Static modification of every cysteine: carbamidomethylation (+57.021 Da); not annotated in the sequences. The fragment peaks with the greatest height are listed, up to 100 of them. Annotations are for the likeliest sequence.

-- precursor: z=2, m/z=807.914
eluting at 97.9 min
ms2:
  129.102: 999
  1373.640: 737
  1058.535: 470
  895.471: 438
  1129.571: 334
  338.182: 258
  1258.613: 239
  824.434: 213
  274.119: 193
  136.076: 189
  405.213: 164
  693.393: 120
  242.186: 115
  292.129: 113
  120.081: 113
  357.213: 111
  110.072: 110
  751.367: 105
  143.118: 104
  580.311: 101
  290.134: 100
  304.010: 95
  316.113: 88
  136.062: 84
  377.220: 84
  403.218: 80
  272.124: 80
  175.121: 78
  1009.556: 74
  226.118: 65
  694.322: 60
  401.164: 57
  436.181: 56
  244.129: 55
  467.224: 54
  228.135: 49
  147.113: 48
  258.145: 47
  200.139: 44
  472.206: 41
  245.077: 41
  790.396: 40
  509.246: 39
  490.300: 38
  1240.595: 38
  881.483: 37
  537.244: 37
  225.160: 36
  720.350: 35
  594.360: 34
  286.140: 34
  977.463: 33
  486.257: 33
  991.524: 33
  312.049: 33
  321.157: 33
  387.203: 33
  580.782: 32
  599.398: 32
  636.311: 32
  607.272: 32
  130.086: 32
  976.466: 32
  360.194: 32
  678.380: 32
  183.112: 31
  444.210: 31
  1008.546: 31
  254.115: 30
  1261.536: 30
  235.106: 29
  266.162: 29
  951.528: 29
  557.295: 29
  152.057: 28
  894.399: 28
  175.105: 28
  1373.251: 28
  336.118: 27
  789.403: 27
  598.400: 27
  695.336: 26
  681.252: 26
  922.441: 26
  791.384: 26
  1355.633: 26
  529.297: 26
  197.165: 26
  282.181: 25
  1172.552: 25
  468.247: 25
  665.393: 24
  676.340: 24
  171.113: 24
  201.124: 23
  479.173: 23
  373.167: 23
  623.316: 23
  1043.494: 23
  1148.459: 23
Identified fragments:
- imm. Y, 136.08
- y1, 175.12
- b2-NH3, 225.16
- int. AY, 235.11
- b2, 242.19
- int. KD, 244.13
- int. DE, 245.08
- int. DEA, 316.11
- y2-NH3, 321.16
- y2, 338.18
- b3, 357.21
- int. KDEA, 444.21
- y3, 467.22
- b4-H2O, 468.25
- b4, 486.26
- a5, 529.30
- b5, 557.30
- y4, 580.31
- y5, 693.39
- b6, 720.35
- y12++, 751.37
- y6, 824.43
- y7, 895.47
- b8, 922.44
- y8, 1058.54
- y9, 1129.57
- y10-H2O, 1240.60
- y10, 1258.61
- y11-H2O, 1355.63
- y11, 1373.64
Leading candidate: LKDEAYAMILEYR, near certain, 99%
Mods: none
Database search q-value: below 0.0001
Protein's organism: Helicobacter cinaedi
Neutral mass: 1613.813 Da

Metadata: organism=Helicobacter cinaedi CCUG 18818 = ATCC BAA-847. The sample: strain: ATCC BAA-847. For digestion, trypsin was used. Recorded on Q Exactive HF.